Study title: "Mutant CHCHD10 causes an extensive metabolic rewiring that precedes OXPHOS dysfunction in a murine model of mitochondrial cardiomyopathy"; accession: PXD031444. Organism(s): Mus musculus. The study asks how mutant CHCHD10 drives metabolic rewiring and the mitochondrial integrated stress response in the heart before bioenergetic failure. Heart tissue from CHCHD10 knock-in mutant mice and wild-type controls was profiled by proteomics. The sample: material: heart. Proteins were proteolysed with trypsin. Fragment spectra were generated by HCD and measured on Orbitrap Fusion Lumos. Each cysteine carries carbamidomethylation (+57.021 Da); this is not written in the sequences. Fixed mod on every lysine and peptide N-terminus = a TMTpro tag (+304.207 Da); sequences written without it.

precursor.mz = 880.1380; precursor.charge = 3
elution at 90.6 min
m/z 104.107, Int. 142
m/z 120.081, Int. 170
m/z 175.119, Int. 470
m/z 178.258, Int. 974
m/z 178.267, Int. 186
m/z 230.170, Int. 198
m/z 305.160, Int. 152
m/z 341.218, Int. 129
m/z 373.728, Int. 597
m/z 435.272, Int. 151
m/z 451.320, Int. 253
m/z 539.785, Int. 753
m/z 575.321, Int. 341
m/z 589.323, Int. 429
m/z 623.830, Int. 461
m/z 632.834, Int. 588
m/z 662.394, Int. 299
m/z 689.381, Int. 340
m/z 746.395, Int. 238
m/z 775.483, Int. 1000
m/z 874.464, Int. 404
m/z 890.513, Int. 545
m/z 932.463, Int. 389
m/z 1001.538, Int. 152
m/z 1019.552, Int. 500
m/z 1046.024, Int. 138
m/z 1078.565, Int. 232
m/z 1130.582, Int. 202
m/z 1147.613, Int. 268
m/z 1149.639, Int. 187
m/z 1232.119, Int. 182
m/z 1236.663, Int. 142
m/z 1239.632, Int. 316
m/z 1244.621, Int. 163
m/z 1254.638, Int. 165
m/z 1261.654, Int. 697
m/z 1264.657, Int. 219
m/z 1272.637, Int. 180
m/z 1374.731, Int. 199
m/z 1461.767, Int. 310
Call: GRLDSMNVSLNQEDLNLLFR
Confidence in the match: 99%
Competing matches: none found
PTMs: only the fixed ones; Formula: C107[13C]7H189N31[15N]2O36S; Monoisotopic mass: 2637.3869 Da; Mass error: +2.0 ppm; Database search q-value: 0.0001; Protein match: Intermembrane lipid transfer protein VPS13C (Vps13c, Q8BX70); Neutral mass: 2637.392 Da
What each peak is: 175.12 = y1, 435.27 = y3, 662.39 = y5, 775.48 = y6, 890.51 = y7, 1019.55 = y8, 1147.61 = y9, 1261.65 = y10, 1374.73 = y11, 1461.77 = y12, 373.73 = b4²⁺, 1078.57 = b7, 539.79 = b7²⁺, 589.32 = b8²⁺, 1264.66 = b9, 632.83 = b9²⁺, 689.38 = b10²⁺, 746.40 = b11²⁺, 932.46 = b14²⁺, 1046.02 = b16²⁺, 305.16 = y2-NH3, 1001.54 = y8-H2O, 1130.58 = y9-NH3, 1244.62 = y10-NH3, 623.83 = b9-H2O²⁺, 1236.66 = a9, 874.46 = parent-NH3³⁺, 341.22 = int(LNL), 120.08 = immonium F